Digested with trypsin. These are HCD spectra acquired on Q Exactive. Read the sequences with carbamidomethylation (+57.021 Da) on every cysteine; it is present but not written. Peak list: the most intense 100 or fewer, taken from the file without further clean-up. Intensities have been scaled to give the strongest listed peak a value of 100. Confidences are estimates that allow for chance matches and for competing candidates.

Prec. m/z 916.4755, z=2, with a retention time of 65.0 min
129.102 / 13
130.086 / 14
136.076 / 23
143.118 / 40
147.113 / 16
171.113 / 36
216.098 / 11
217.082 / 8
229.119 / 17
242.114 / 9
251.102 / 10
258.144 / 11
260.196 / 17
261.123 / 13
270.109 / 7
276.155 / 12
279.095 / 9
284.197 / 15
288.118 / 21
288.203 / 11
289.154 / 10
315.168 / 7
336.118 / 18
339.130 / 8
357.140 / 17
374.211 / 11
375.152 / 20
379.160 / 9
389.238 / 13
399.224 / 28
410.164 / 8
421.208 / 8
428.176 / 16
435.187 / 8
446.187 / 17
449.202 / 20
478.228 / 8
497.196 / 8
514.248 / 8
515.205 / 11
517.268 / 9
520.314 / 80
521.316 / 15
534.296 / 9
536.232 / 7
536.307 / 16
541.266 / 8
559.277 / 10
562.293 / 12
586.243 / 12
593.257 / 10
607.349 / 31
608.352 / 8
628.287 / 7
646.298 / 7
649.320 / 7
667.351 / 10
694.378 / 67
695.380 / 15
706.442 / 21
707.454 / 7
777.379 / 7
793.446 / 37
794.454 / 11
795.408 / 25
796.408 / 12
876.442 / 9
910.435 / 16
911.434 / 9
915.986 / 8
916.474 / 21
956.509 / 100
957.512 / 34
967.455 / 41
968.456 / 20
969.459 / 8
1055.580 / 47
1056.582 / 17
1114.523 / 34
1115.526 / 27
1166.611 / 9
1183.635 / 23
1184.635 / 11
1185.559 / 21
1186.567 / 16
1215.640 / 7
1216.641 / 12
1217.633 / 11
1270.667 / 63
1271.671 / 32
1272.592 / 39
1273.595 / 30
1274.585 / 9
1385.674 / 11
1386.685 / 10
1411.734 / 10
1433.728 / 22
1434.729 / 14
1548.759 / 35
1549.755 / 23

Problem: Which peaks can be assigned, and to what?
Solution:
129.102 → y1-H2O+
130.086 → y1-NH3+
136.076 → Imm-Y
143.118 → a2+
147.113 → y1+
171.113 → b2+
216.098 → int(SQ)
229.119 → int(ID)
251.102 → int(YS)
260.196 → y2+
261.123 → int(PY)
284.197 → b3+
315.168 → int(SQV)
374.211 → int(PYI)
379.160 → int(YSQ)
399.224 → b4+
435.187 → int(SSPY)
478.228 → int(YSQV)
520.314 → y4+
521.316 → y4+ isotope
534.296 → a5+
562.293 → b5+
607.349 → y5+
608.352 → y5+ isotope
649.320 → b6+
694.378 → y6+
695.380 → y6+ isotope
777.379 → b7+
793.446 → y7+
794.454 → y7+ isotope
876.442 → b8+
916.474 → p++
956.509 → y8+
957.512 → y8+ isotope
1055.580 → y9+
1056.582 → y9+ isotope
1166.611 → y10-NH3+
1183.635 → y10+
1184.635 → y10+ isotope
1270.667 → y11+
1271.671 → y11+ isotope
1433.728 → y12+
1434.729 → y12+ isotope
1548.759 → y13+
1549.755 → y13+ isotope

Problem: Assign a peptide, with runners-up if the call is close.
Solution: GLIDYSQVYVSSPYIK (0.99)

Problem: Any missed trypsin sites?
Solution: None were missed.